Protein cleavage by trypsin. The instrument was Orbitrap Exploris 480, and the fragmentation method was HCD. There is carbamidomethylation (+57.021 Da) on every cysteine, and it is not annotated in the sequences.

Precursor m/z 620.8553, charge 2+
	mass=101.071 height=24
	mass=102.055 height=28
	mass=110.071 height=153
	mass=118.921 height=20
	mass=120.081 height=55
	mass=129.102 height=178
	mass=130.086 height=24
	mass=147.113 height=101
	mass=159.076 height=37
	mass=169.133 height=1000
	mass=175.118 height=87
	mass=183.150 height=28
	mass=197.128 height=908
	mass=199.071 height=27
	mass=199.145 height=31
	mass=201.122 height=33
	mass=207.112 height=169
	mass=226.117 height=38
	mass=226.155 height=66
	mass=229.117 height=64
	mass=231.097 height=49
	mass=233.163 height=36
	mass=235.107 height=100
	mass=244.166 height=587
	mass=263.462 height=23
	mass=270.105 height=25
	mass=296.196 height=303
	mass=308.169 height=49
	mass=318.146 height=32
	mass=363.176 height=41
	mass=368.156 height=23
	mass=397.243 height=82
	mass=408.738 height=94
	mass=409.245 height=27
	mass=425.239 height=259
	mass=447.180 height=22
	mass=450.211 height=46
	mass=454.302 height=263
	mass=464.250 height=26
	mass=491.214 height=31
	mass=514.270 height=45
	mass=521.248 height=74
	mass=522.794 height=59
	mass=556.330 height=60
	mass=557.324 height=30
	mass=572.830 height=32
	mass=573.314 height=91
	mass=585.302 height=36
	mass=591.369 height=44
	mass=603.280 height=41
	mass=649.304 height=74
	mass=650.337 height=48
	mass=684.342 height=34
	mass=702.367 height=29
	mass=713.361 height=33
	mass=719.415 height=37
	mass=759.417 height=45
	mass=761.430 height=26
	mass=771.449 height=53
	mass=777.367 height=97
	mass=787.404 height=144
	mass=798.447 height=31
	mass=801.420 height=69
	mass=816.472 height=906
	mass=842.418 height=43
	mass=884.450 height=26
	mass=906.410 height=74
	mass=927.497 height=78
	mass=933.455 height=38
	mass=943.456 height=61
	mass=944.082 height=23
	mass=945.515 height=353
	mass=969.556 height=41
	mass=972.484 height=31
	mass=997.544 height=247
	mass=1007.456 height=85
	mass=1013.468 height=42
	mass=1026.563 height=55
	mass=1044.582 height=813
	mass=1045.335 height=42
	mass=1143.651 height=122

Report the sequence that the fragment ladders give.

A precursor at m/z 620.8553 with charge 2+ means a neutral mass of 1239.696 Da.

Beginning at water plus a proton (19.018), read the y ions from the C-terminus:
y1 147.113: +128.095 = K
y2 244.166: +97.053 = P
y4 454.302: +210.136 = maybe L/I + P; order not shown
y6 719.415: +265.113 = maybe H + Q; order not shown
y7 816.472: +97.057 = P
y8 945.515: +129.043 = E
y9 1044.582: +99.067 = V
y10 1143.651: +99.069 = V
From the last y ion to the intact peptide (MH+): 97.05 = P

b series (read from the N-terminus; start 1.007, a proton):
b2 197.128: +196.121 = maybe P + V; order not shown
b3 296.196: +99.068 = V
b4 425.239: +129.043 = E
b 787.404: +362.165 = a gap (residues unknown)
b 997.544: +210.140 = maybe L/I + P; order not shown
Going from the last b ion to the whole peptide (MH+ minus water): 225.15 = maybe K + P; order not shown

The steps fix PVVEP(265.113 Da)(210.140 Da)PK, where a mass stands for residues that they leave open.

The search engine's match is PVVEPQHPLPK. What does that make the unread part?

The gap of 265.113 is QH, calculated 265.117.
The gap of 210.140 is PL, calculated 210.137.
Peptide mass: 1239.698 Da (calculated).

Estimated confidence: 99%
Labelled peaks:
101.071  immonium Q
102.055  immonium E
110.071  immonium H
129.102  y1-H2O
130.086  y1-NH3
147.113  y1
169.133  a2
197.128  b2
199.145  int. VV
201.122  int. VE-CO
226.117  int. PQ
226.155  y2-H2O
229.117  int. VE
244.166  y2
296.196  b3
363.176  int. PQH
397.243  a4
408.738  y7^2
425.239  b4
454.302  y4
464.250  y8-H2O^2
522.794  y9^2
573.314  int. PQHPL
719.415  y6
759.417  a7
787.404  b7
816.472  y7
927.497  y8-H2O
945.515  y8
969.556  a9
997.544  b9
1026.563  y9-H2O
1044.582  y9
1143.651  y10